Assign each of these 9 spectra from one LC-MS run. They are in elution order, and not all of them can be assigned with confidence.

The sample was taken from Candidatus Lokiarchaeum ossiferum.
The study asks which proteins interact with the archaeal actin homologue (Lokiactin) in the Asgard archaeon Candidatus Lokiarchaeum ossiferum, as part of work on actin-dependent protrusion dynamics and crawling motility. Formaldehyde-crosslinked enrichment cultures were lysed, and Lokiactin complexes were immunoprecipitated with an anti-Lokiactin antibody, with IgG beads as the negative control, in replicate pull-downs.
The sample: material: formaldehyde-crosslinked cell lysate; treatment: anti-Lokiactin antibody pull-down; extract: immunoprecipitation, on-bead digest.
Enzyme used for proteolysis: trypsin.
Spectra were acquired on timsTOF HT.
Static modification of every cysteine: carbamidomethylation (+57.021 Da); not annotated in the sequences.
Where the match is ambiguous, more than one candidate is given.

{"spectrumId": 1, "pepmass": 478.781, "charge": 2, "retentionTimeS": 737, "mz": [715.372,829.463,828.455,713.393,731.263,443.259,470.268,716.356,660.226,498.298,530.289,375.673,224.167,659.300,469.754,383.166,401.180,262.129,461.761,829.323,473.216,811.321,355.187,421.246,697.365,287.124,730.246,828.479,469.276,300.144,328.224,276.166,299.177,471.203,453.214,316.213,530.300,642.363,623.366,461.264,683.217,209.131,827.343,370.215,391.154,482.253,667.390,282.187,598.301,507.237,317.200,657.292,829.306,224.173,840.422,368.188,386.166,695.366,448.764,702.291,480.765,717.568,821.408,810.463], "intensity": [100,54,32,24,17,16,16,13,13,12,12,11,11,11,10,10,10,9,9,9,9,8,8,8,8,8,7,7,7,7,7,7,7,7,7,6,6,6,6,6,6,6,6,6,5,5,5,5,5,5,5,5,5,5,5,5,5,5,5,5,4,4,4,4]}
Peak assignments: 443.26 [y4], 530.29 [y5], 715.37 [y7], 828.46 [y8], 642.36 [b6], 713.39 [b7], 697.37 [y7-H2O], 224.17 [b2-H2O], 470.27 [precursor-NH3++], 401.18 [NASQ internal]
Best hit: KLNASQAPK, probability 0.75; else something unlisted, probability 0.25

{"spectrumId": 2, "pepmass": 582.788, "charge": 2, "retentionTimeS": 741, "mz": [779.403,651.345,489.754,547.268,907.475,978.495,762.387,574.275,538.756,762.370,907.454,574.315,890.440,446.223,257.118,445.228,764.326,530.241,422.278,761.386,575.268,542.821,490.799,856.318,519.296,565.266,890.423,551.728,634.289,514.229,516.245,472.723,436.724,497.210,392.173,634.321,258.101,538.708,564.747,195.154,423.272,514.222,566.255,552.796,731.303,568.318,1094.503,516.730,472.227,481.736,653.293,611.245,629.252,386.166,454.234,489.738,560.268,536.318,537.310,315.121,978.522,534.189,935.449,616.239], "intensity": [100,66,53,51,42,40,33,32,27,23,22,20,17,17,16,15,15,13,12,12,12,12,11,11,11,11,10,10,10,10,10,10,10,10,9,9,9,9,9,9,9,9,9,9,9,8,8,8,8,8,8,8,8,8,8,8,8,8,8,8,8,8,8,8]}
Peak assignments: 536.32 [y4], 651.35 [y5], 779.40 [y6], 907.45 [y7], 454.23 [y7++], 978.50 [y8], 489.75 [y8++], 547.27 [y9++], 386.17 [b4], 514.22 [b5], 629.25 [b6], 519.30 [y4-NH3], 634.32 [y5-NH3], 762.37 [y6-NH3], 890.44 [y7-NH3], 538.76 [y9-NH3++], 611.25 [b6-H2O], 574.28 [precursor-NH3++]
Best hit: ADAQQN[Deamidated]KFNK, probability 0.80; else ADAQQNKFN[Deamidated]K, probability 0.20
Localization is not certain.
Organism: Staphylococcus aureus

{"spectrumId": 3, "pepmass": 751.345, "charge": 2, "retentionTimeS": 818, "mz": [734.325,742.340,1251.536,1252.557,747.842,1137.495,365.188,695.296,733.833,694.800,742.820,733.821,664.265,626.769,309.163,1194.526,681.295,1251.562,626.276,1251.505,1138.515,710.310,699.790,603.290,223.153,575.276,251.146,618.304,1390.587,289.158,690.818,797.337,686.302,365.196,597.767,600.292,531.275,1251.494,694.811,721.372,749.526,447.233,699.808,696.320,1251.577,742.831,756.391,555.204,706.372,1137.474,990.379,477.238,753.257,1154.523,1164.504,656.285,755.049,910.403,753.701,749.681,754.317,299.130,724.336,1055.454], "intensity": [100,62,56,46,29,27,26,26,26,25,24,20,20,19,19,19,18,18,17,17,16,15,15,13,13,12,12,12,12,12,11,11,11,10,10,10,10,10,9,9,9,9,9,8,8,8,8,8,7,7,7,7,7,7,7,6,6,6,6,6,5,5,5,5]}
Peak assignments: 289.16 [y2], 447.23 [y4], 1137.50 [y11], 1194.53 [y12], 597.77 [y12++], 1251.54 [y13], 626.28 [y13++], 694.80 [y14++], 251.15 [b2], 365.20 [b4], 1055.45 [b11], 686.30 [y14-NH3++], 531.28 [b6-H2O], 618.30 [b7-H2O], 223.15 [a2], 742.34 [precursor-H2O++], 742.83 [precursor-NH3++], 695.30 [y14++ 13C]
Best hit: LHGGPSSCSATGTNR, probability 0.85; else something unlisted, probability 0.15
Organism: Achromobacter lyticus

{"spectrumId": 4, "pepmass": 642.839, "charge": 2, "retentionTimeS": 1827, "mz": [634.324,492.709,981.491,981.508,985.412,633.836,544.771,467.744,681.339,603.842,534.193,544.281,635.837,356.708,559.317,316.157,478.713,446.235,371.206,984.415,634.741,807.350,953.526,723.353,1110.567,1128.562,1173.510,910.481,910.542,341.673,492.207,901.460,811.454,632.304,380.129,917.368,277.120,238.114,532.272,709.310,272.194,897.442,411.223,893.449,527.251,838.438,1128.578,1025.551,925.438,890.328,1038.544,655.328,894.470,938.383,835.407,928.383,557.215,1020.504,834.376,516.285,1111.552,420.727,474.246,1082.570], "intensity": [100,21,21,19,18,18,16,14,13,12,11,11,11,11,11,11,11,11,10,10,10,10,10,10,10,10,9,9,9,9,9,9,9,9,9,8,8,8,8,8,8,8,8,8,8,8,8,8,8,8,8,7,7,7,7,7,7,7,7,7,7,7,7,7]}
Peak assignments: 446.24 [y4], 723.35 [y6], 893.45 [y8], 838.44 [b7], 467.74 [b8-H2O++], 532.27 [b9-NH3++], 633.84 [precursor-NH3++]
Best hit: KVYGIYNNQGK as its M+1 isotope, probability 0.30; else something unlisted, probability 0.70

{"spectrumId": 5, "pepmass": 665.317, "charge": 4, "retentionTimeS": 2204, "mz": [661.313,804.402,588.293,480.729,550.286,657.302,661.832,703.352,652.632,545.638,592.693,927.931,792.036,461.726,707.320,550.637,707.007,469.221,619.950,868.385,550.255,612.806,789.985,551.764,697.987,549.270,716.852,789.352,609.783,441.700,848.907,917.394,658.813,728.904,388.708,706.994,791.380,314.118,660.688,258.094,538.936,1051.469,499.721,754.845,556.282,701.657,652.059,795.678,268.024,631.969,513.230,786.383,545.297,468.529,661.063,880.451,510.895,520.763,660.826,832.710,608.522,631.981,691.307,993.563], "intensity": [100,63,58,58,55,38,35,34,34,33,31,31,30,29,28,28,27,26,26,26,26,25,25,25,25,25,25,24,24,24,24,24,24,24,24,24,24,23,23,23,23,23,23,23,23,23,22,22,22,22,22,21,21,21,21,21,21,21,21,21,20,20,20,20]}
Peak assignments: none made
Best hit: unassigned

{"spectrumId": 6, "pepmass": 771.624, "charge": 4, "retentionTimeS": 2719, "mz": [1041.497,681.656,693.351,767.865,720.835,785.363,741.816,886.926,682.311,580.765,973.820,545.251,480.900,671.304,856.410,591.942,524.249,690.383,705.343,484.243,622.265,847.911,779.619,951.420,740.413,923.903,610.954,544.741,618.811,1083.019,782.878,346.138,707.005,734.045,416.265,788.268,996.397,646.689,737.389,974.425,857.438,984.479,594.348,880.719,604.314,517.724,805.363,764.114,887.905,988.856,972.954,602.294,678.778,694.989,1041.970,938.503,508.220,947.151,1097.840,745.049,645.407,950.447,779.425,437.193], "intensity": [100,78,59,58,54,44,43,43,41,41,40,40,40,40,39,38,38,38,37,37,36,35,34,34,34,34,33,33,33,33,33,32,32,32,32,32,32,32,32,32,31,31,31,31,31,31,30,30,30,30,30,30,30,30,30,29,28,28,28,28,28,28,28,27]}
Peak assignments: 693.35 [y6], 856.41 [y7], 984.48 [y8], 1041.50 [y9], 671.30 [b11++], 720.84 [b12++], 480.90 [b12+++], 681.66 [b18+++], 618.81 [y11-H2O++], 1041.97 [b19-NH3++], 484.24 [KPEE internal]
Best hit: HNM[Oxidation]KPEECTVVVQGFGNVGQYTCLTAK, probability 0.30; else something unlisted, probability 0.70

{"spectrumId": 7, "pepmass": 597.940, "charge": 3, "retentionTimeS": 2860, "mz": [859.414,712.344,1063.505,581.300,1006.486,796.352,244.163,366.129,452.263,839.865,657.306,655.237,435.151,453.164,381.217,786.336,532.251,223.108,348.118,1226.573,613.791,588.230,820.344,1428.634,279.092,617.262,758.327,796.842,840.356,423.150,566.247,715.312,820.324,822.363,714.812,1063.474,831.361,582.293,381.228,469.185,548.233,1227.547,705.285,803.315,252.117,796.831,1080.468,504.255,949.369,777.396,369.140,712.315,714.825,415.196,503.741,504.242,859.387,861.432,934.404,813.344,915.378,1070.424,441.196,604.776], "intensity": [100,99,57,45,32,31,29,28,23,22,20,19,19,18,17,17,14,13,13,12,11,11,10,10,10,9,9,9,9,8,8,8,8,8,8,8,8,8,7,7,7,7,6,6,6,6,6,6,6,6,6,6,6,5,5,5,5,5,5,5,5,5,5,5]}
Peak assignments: 244.16 [y2], 381.23 [y3], 452.26 [y4], 581.30 [y5], 712.34 [y6], 859.41 [y7], 1063.47 [y9], 1080.47 [b10], 859.39 [y15-NH3++], 381.22 [b4-NH3], 712.32 [b7-NH3], 915.38 [b9-H2O], 469.19 [MEAH internal]
Best hit: GVQLTDDGM[Oxidation]FMEAHPK, probability 0.90
Organism: Candidatus Lokiarchaeum

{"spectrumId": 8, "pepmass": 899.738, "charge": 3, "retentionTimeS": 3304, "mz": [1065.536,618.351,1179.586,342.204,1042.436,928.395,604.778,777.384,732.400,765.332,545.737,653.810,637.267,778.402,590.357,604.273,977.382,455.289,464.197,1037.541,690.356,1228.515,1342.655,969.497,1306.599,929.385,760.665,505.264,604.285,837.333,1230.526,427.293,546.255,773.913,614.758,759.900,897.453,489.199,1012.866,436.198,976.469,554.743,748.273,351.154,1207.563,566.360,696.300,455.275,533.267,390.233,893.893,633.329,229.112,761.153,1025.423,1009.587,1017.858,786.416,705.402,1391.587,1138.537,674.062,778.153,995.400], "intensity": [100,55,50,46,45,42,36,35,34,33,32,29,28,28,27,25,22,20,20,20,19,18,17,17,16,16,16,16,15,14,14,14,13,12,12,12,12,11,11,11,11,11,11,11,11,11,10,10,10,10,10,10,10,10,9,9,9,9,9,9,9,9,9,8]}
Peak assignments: 436.20 [y3], 637.27 [y5], 765.33 [y6], 928.40 [y7], 1042.44 [y8], 1228.52 [y9], 614.76 [y9++], 1391.59 [y10], 696.30 [y10++], 837.33 [b9], 995.40 [b11], 1207.56 [b13], 1306.60 [b14], 1025.42 [y8-NH3], 748.27 [b8-H2O], 977.38 [b11-H2O], 464.20 [YWN internal]
Best hit: CGMGTASTAASIVVYWNYQNSTCR, probability 0.90
Organism: Achromobacter lyticus

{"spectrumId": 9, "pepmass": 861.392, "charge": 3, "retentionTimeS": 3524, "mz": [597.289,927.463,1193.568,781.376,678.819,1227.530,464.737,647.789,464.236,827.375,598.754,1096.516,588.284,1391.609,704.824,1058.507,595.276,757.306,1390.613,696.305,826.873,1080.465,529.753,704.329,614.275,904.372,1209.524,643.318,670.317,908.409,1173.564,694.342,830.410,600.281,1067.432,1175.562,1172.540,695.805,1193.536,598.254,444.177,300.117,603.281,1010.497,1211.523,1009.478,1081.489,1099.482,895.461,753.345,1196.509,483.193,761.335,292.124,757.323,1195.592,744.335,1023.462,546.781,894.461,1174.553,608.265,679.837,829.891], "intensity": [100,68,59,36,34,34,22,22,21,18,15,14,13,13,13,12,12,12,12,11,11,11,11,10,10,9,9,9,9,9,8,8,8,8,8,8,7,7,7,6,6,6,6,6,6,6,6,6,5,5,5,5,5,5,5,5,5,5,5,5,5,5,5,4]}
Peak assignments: 595.28 [y4], 694.34 [y5], 781.38 [y6], 894.46 [y7], 1009.48 [y8], 1096.52 [y9], 1193.57 [y10], 597.29 [y10++], 678.82 [y11++], 1175.56 [y10-H2O], 588.28 [y10-H2O++], 1209.52 [b11-NH3], 300.12 [PSD internal]
Best hit: SVSLTCM[Oxidation]INGFYPSDISVEW[Trp->Kynurenin]EK, probability 0.35; else something unlisted, probability 0.65